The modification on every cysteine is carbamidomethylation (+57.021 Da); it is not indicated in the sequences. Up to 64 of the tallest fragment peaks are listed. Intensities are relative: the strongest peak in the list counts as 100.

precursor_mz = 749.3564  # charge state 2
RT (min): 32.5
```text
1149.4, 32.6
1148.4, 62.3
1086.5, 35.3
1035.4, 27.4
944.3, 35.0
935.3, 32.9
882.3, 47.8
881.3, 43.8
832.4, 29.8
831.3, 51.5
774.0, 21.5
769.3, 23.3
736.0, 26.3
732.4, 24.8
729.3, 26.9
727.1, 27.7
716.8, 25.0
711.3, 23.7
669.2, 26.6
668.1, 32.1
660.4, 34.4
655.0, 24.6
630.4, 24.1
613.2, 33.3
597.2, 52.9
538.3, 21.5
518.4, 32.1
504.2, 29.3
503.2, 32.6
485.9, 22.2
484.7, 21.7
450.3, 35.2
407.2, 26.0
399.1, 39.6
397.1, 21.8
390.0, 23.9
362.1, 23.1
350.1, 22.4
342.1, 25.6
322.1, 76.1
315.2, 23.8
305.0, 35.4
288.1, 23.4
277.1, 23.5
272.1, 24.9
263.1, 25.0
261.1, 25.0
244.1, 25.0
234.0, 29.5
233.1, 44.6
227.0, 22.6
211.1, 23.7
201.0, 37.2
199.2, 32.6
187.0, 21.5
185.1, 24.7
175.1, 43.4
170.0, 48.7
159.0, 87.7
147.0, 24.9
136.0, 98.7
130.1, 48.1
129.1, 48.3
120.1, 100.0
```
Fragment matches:
147.0  y1 +K
450.3  y4 +TDS
597.2  y5 +F
668.1  y6 +A
831.3  y7 +Y
944.3  y8 +I
1148.4  y10 +GF
350.1  b2 +WY
129.1  y1-H2O
322.1  a2
407.2  b3 or y7-H2O(2+)
120.1  Imm-F
136.0  Imm-Y
832.4  y7 iso1
Match: WYGFIYAFTDSK
Conf.: secure, 99%
Mods: none
Molecular formula: C75H96N14O19
Calculated mass: 1496.6976 Da
Cleavages seen: 7 of 11
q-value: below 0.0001
Protein: Integrator complex subunit 14 (IntS14, Q9VPY0)
Location: 402-413
Protein's organism: Drosophila melanogaster

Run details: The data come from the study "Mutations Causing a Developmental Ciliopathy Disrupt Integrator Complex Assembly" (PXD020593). The study covers Drosophila melanogaster and Homo sapiens. The sample: strain: S2. The peptides come from proteins digested with trypsin. Run on Orbitrap Fusion. Low-resolution MS/MS; allow 0.5 m/z on fragment masses.